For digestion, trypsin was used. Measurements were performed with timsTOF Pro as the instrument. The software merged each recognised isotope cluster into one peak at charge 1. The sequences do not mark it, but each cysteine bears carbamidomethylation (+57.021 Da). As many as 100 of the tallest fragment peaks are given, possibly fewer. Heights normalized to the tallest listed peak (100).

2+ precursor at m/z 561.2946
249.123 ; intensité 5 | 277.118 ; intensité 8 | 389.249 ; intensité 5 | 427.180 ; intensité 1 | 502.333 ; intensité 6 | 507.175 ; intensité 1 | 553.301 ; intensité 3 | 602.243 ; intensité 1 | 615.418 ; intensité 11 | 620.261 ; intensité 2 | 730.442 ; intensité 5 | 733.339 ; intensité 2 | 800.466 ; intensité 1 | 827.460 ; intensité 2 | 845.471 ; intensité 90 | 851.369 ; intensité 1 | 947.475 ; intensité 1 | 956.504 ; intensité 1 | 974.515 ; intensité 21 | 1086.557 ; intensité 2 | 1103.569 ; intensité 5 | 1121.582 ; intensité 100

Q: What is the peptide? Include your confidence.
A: FEDDLIK[+86.0368]R, 90%

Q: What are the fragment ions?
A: 1121.58: precursor | 845.47: y6 | 974.52: y7 | 615.42: y4 | 277.12: b2 | 502.33: y3 | 249.12: a2 | 730.44: y5 | 389.25: y2 | 733.34: b6 | 620.26: b5 | 827.46: y6-H2O | 507.18: b4 | 956.50: y7-H2O | 947.48: b7 | 602.24: b5-H2O

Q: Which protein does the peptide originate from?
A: Kynurenine/alpha-aminoadipate aminotransferase, mitochondrial (Aadat, Q9WVM8), residues 63 to 70.